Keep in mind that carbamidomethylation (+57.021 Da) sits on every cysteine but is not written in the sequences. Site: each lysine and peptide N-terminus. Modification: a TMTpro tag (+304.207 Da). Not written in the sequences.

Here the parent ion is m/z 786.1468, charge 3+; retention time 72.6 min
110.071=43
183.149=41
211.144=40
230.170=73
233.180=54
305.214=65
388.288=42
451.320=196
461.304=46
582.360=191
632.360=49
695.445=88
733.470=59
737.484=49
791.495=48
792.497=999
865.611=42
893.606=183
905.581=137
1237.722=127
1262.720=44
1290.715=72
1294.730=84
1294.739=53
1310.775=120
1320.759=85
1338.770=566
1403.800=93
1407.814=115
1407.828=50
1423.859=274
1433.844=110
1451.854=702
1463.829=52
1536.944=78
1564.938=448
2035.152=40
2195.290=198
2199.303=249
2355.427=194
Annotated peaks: 183.149 is internal-IP-CO, 211.144 is internal-IP, 305.214 is whole tag, 451.320 is y_1, 461.304 is b_2, 582.360 is y_2, 695.445 is y_3, 792.497 is y_4, 865.611 is a_3, 893.606 is b_3, 905.581 is y_5, 1237.722 is b_6, 1262.720 is y_8-NH3, 1310.775 is a_7, 1320.759 is b_7-H2O, 1338.770 is b_7, 1423.859 is a_8, 1433.844 is b_8-H2O, 1451.854 is b_8, 1463.829 is y_10, 1536.944 is a_9, 1564.938 is b_9
Proposed peptide: GVKPSCTIIPLMK (0.99)
Mods: only the fixed ones; Formula: C88[13C]21H189N19[15N]6O26S2; Calculated monoisotopic mass: 2355.4204 Da; Error: -0.8 ppm; Cleavages seen: 9 of 12; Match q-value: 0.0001; From protein: Fatty acid synthase (Fasn, P12785); Taxon: Rattus norvegicus; Observed mass: 2355.419 Da

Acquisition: The sample was sourced from Rattus norvegicus. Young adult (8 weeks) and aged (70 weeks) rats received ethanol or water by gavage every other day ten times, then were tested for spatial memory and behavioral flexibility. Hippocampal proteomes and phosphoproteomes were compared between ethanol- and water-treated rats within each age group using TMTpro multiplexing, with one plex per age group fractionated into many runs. Experimental condition: material: hippocampus; time: aged (70 weeks old at start); tmt mix: ethanol gavage and water gavage rats; fraction: 3. For digestion, trypsin was used. The data come from Q Exactive HF.